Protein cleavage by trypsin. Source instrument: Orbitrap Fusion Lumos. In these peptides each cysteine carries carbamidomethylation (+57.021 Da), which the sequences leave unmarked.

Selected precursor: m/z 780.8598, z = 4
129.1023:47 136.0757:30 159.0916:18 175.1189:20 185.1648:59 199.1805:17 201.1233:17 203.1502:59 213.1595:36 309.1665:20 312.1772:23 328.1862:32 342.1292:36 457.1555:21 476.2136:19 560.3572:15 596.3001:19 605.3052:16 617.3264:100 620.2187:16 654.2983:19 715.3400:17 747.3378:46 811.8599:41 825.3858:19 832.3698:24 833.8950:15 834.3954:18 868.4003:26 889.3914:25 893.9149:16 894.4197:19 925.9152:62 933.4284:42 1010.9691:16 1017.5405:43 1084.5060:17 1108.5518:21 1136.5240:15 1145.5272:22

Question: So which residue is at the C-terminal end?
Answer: Arginine, symbol R.

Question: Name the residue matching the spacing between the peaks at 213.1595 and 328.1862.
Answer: The interval measures 115.0267 and matches aspartate (D), residue mass 115.0269.

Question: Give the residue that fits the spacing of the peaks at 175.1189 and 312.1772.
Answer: The step is 137.0583; histidine (H) has residue mass 137.0589 and matches it.

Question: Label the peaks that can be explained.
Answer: 617.3264 -> y5, 925.9152 -> y15^2+, 185.1648 -> a2, 747.3378 -> y12^2+, 933.4284 -> y8, 811.8599 -> y13^2+, 342.1292 -> internal-DPE, 213.1595 -> b2, 328.1862 -> b3, 136.0757 -> immonium Y, 868.4003 -> y14^2+, 889.3914 -> b8, 832.3698 -> b7, 312.1772 -> y2, 457.1555 -> internal-DPED, 175.1189 -> y1, 309.1665 -> y5^2+, 654.2983 -> y11^2+, 894.4197 -> y15-CH4SO^2+ iso1, 159.0916 -> immonium W, 715.3400 -> y12-CH4SO^2+, 1010.9691 -> y17^2+, 893.9149 -> y15-CH4SO^2+

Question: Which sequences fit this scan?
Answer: VLDPEDYGPNGLDIEWM(+15.99)QVNSDPAHHR (prob. 98%)

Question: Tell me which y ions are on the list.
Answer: y1, y2, y5, y8, y11, y12, y13, y14, y15 and y17.

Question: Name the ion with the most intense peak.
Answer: The peak at m/z 617.3264 is y5: the last 5 residues (PAHHR), charge 1+.